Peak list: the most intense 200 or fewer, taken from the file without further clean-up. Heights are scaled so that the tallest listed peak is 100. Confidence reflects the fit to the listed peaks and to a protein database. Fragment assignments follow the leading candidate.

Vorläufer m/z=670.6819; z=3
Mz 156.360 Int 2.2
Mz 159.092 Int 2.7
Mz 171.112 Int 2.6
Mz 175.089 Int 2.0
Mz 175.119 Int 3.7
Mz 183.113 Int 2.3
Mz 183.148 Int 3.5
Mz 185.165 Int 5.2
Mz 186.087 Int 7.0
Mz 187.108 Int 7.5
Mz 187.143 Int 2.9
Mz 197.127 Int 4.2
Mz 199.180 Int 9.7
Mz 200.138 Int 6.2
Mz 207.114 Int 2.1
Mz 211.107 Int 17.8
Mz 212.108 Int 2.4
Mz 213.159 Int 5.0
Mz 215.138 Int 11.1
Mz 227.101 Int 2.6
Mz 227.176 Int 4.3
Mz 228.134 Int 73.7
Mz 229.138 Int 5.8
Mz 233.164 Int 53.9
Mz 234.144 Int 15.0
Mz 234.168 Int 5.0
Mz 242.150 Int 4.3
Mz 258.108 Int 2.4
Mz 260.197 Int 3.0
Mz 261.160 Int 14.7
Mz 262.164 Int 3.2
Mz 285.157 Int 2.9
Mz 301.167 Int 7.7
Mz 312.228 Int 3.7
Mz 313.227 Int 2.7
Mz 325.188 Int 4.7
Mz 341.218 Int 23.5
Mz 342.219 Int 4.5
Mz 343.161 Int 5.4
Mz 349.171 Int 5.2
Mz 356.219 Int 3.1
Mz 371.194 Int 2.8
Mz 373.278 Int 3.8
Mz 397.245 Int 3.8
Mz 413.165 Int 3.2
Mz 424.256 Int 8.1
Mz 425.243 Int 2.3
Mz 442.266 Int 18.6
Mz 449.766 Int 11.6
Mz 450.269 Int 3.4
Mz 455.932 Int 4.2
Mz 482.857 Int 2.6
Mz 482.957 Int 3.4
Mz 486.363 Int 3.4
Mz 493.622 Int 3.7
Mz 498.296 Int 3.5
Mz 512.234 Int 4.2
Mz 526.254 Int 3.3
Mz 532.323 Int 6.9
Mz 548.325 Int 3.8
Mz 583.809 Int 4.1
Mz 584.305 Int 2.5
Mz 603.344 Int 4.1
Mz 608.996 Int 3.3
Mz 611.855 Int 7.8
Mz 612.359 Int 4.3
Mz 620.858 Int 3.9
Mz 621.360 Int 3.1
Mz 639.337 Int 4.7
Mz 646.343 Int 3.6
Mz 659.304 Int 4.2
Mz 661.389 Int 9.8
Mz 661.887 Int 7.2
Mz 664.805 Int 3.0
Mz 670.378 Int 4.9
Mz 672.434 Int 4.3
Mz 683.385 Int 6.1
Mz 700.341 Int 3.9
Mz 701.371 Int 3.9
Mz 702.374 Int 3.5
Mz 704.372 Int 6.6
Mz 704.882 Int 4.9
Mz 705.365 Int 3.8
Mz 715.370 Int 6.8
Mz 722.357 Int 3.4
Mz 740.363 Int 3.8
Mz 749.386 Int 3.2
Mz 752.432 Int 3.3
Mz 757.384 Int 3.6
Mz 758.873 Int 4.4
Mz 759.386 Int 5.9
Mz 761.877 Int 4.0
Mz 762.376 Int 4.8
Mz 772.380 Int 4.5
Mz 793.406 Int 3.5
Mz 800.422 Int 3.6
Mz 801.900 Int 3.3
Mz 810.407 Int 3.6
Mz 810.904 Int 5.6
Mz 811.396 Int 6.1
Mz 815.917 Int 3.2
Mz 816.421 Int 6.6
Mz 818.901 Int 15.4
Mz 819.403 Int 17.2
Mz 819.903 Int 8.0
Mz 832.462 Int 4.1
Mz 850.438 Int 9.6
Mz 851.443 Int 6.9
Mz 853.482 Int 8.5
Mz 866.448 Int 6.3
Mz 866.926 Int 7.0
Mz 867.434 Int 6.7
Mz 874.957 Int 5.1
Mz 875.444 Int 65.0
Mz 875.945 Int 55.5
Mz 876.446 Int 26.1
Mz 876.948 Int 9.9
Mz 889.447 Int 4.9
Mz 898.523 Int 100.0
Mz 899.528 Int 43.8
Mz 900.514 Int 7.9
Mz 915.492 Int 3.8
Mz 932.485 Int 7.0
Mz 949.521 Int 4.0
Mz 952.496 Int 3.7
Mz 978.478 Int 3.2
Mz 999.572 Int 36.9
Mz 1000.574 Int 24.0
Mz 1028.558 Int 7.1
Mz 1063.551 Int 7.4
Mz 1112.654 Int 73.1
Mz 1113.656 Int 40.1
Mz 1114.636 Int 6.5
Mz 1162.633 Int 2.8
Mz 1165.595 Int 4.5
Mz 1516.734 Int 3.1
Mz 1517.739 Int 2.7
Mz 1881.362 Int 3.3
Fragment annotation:
234.144	y2 +SK
349.171	y3 +D
175.089	y3²⁺
512.234	y4 +Y
659.304	y5 +F
772.380	y6 +L
1165.595	y9 +HKQ
704.372	y11²⁺ +IE
761.877	y12²⁺ +D
818.901	y13²⁺ +N
875.444	y14²⁺ +L
261.160	b2 +FI
866.926	y14-NH3²⁺
233.164	a2
341.218	internal ILN
343.161	internal LND
234.168	a2 iso1
262.164	b2 iso1
342.219	internal ILN iso1
762.376	y12²⁺ iso1
819.403	y13²⁺ iso1
819.903	y13²⁺ iso2
867.434	y14-NH3²⁺ iso1
875.945	y14²⁺ iso1
876.446	y14²⁺ iso2
876.948	y14²⁺ iso3
Sequence: FILNDIEHKQLFYDSK
Conf.: firm
Next best: none in contention
Elemental formula: C94H140N22O27
Calculated monoisotopic mass: 2009.0258 Da
Error: -1.0 ppm
Share of listed intensity explained: 29%
Backbone bonds with an ion: 10 of 15
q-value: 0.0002
Observed mass: 2009.024 Da
Residues the ladder does not order: F1-I2, I6-E7, H8-Q10, S15-K16

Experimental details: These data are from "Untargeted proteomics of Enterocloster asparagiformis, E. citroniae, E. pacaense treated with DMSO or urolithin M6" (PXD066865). Sample details: material: cell lysate; treatment: vehicle (DMSO); time: 4 h. Peptides were generated by digestion with trypsin. Spectra from Orbitrap Fusion.